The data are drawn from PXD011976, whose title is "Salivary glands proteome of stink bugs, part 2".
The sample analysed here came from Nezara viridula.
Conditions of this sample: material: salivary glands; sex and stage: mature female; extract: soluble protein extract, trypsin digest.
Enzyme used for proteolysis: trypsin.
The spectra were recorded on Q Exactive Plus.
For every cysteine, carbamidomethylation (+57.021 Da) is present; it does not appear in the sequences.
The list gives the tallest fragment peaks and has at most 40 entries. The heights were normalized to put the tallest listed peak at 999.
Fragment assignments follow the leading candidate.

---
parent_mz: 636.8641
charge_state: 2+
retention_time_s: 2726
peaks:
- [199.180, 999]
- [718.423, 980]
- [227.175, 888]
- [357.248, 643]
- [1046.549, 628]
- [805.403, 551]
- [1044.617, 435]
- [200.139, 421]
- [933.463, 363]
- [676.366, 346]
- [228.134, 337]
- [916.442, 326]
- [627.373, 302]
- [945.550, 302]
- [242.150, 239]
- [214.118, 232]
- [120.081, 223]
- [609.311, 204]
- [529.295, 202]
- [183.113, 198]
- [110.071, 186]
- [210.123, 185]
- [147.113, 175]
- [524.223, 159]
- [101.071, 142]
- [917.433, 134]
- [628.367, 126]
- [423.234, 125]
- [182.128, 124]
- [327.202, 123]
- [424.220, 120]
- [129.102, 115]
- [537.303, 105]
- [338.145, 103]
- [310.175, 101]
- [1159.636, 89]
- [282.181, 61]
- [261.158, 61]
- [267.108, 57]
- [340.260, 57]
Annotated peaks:
- 147.11: y1 +K
- 357.25: y3 +PL
- 529.30: y5 +GD
- 676.37: y6 +F
- 805.40: y7 +E
- 933.46: y8 +Q
- 1046.55: y9 +I
- 1159.64: y10 +L
- 227.18: b2 +LL
- 340.26: b3 +I
- 129.10: y1-H2O
- 916.44: y8-NH3
- 199.18: a2
- 242.15: int IQ
- 101.07: imm Q
- 120.08: imm F
Interpretation: LLIQEFGDPLK
Match probability: 99%
Modifications: none; Calculated mass: 1271.7125 Da; Share of listed intensity explained: 54%; Backbone bonds with an ion: 8 of 10; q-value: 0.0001; From protein: Enoyl-[acyl-carrier-protein] reductase, mitochondrial (NEZAVI_LOCUS14956, A0A9P0MYJ9); Position in protein: 36-46; Protein's organism: Nezara viridula; Precursor neutral mass: 1271.714 Da; Order not fixed by the main ion series: G7-D8, P9-L10
Another precursor seems to contribute: QVVNIPSFIVR, charge 2, m/z 636.38; its peaks: b2 228.13, b3 327.20, y6 718.42, y8 945.55, y9 1044.62